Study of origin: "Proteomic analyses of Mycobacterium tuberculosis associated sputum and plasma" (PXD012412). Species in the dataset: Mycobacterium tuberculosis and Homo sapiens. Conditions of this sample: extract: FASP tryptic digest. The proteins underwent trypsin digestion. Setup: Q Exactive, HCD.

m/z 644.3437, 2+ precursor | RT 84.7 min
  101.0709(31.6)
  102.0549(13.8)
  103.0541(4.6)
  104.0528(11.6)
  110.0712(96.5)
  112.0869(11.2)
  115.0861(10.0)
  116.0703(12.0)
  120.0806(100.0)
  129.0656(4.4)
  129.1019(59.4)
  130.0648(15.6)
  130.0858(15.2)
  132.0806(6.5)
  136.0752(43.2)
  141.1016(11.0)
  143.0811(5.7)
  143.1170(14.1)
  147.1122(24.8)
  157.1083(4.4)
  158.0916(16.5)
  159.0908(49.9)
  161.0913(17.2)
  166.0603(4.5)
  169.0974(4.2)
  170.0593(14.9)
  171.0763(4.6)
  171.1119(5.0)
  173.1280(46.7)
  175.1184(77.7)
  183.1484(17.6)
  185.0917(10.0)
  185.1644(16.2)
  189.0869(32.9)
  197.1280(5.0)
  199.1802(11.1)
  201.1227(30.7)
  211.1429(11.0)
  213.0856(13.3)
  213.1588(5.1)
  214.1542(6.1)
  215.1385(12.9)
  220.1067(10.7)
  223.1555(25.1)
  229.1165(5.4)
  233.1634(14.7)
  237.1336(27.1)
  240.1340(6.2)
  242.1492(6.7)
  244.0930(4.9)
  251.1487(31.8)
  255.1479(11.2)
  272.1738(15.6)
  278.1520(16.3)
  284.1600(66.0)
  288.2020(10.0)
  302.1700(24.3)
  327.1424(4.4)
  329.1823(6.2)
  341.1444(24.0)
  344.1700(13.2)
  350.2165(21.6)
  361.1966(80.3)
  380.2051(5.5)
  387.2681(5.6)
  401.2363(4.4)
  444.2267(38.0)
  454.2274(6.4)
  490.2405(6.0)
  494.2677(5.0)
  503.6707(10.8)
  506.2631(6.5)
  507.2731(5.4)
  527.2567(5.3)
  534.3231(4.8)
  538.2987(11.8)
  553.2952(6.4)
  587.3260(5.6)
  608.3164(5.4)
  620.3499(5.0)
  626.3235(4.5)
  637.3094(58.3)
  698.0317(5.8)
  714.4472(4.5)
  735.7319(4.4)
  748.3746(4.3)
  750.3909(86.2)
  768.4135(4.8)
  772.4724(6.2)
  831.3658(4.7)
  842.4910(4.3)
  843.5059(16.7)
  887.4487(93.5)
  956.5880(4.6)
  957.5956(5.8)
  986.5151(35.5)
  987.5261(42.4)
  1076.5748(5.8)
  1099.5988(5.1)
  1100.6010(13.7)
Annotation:
175.1184: y1
361.1966: y2
490.2405: y3
637.3094: y4
750.3909: y5
887.4487: y6
444.2267: y6^2
986.5151: y7
1099.5988: y8
189.0869: b2
302.1700: b3
401.2363: b4
538.2987: b5
157.1083: y1-H2O
158.0916: y1-NH3
344.1700: y2-NH3
171.0763: b2-H2O
284.1600: b3-H2O
161.0913: a2
173.1280: int(SI-CO)
185.1644: int(IV-CO)
201.1227: int(SI)
213.1588: int(IV)
223.1555: int(HL-CO)
237.1336: int(VH)
251.1487: int(HL)
350.2165: int(IVH)
527.2567: int(HLFE)
102.0549: immonium E
110.0712: immonium H
112.0869: immonium R-NH3
120.0806: immonium F
159.0908: immonium W
987.5261: y7+i
Shortlist: {"TSIVHLFEWR": "99%"}
Mods: none; Formula: C61H90N16O15; Precursor mass error: -3.3 ppm; Stretches of unproven order: T1-S2